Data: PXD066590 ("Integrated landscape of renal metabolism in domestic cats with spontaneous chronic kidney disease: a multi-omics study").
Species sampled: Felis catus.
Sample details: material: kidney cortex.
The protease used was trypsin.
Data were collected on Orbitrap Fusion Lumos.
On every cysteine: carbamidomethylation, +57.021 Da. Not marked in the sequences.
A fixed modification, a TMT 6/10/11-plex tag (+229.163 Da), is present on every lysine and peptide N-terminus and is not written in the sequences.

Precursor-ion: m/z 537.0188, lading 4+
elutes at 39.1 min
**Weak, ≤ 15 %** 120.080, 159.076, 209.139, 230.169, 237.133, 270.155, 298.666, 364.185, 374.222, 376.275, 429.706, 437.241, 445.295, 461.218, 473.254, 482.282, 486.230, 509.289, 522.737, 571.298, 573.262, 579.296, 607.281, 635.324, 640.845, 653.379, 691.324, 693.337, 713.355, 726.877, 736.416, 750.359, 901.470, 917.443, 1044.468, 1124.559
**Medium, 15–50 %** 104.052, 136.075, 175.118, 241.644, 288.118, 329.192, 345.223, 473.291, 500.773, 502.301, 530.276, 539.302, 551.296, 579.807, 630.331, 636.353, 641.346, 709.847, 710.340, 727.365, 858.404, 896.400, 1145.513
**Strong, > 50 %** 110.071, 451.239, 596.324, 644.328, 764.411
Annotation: imm. M 104.052, imm. H 110.071, imm. Y 136.075, TG internal 159.076, y1 175.118, HV-CO internal 209.139, intact tag 230.169, HV internal 237.133, y4 2+ 241.644, y5 2+ 270.155, TGE internal 288.118, y6 2+ 298.666, y3 345.223, y7 2+ 364.185, b2 374.222, y8 2+ 429.706, a3 445.295, b6 2+ 451.239, y13 3+ 461.218, b3 473.291, y4 482.282, b7 2+ 500.773, y10 2+ 522.737, y5 539.302, b8 2+ 551.296, b9-NH3 2+ 571.298, y11 2+ 573.262, y6-NH3 579.296, b9 2+ 579.807, y6 596.324, b10-H2O 2+ 635.324, b4 636.353, b10 2+ 644.328, y13 2+ 691.324, b11 2+ 709.847, y7-NH3 710.340, y7 727.365, a5 736.416, b5 764.411, y8 858.404, b6 901.470, y10 1044.468, y11 1145.513
Possible peptides:
  SGVYQHVTGEMMGGHAVR	0.99
Theoretical neutral mass: 2144.0458 Da; Precursor error: +0.1 ppm; Explained intensity: 79%; Bonds covered: 15 of 17; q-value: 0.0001; Protein's organism: Felis catus; Order not shown by the fragments: S1-G2, A16-V17